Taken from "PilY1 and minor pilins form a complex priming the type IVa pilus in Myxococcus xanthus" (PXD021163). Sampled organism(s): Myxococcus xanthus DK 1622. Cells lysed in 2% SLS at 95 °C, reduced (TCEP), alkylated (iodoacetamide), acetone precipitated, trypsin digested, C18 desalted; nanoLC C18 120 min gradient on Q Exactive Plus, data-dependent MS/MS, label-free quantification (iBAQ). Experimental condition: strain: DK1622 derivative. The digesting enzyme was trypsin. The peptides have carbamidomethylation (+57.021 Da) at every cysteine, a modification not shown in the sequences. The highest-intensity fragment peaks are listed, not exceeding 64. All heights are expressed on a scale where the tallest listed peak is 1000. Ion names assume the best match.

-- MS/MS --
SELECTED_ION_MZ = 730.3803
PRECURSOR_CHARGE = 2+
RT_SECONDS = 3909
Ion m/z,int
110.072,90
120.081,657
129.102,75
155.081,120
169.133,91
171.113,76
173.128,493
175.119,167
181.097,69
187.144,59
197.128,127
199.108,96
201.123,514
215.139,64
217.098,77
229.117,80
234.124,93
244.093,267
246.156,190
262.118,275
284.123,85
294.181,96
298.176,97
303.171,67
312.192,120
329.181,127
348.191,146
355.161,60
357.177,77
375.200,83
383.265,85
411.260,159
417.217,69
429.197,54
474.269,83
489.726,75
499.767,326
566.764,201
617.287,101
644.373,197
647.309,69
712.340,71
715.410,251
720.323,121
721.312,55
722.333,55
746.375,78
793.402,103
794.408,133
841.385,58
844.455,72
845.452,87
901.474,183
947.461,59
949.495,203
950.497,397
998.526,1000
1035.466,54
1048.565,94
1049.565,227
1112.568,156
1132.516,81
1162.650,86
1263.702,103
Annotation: 175.119 -> y1 +R | 246.156 -> y2 +A | 375.200 -> y3 +E | 474.269 -> y4 +V | 644.373 -> y6 +GL | 715.410 -> y7 +A | 844.455 -> y8 +E | 901.474 -> y9 +G | 998.526 -> y10 +P | 499.767 -> y10 2+ | 1112.568 -> y11 +N | 201.123 -> b2 +SL | 348.191 -> b3 +F | 173.128 -> a2 | 155.081 -> int. PG | 171.113 -> int. GL | 229.117 -> int. VE | 234.124 -> int. FN-CO | 262.118 -> int. FN | 284.123 -> int. PGE | 355.161 -> int. PGEA | 120.081 -> imm F
Possible peptides:
  SLFNPGEAGLVEAR, 0.99
Modifications: none | Molecular formula: C64H102N18O21 | Theoretical neutral mass: 1458.7467 Da | Error: -0.4 ppm | Share of listed intensity explained: 54% | Bonds covered: 11 of 13 | From protein: DNA helicase (MXAN_5972, Q1CZR6) | Measured neutral mass: 1458.746 Da | Residues the ladder does not order: S1-L2, G9-L10
Probable co-eluting peptide: VPTLVGVSSLTTER (2+), giving 197.128 -> b2 | 298.176 -> b3 | 411.260 -> b4 | 793.402 -> y7 | 949.495 -> y9 | 1048.565 -> y10